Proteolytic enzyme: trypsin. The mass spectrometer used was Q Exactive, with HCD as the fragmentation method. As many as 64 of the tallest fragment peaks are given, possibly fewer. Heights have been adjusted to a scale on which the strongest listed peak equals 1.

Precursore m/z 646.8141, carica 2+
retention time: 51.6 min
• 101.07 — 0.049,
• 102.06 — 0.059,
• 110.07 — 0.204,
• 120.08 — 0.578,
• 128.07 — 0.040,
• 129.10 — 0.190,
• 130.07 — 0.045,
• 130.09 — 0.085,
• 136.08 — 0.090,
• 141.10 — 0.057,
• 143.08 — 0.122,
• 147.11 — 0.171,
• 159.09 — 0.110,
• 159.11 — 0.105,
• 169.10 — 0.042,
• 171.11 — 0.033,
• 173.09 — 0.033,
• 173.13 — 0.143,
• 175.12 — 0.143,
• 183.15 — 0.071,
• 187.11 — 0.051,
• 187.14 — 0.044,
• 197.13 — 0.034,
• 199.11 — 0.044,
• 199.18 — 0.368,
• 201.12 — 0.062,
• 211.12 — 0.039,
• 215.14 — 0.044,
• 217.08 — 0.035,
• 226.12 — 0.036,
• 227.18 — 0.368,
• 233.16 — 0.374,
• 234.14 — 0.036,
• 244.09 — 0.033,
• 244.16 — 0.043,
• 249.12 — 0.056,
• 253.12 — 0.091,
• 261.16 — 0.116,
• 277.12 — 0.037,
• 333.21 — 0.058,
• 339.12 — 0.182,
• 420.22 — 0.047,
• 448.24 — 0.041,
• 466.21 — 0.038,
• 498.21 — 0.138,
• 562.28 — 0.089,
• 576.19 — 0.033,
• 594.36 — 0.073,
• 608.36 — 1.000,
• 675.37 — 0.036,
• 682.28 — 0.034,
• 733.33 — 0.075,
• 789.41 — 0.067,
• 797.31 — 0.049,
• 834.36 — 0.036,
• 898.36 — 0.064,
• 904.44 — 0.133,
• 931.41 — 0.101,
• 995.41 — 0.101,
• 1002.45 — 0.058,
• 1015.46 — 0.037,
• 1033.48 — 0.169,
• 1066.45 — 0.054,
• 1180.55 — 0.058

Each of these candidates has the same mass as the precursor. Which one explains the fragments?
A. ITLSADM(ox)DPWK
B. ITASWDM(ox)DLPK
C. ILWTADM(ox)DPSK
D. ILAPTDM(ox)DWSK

The answer is D, ILAPTDM(ox)DWSK.

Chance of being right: 0.99
Peak identities:
147.11  y1+
234.14  y2+
420.22  y3+
682.28  y5+
797.31  y6+
898.36  y7+
995.41  y8+
498.21  y8++
1066.45  y9+
227.18  b2+
129.10  y1-H2O+
130.09  y1-NH3+
931.41  y8-CH4SO+
466.21  y8-CH4SO++
1002.45  y9-CH4SO+
199.18  a2+
576.19  internal PTDM(ox)D
159.09  imm W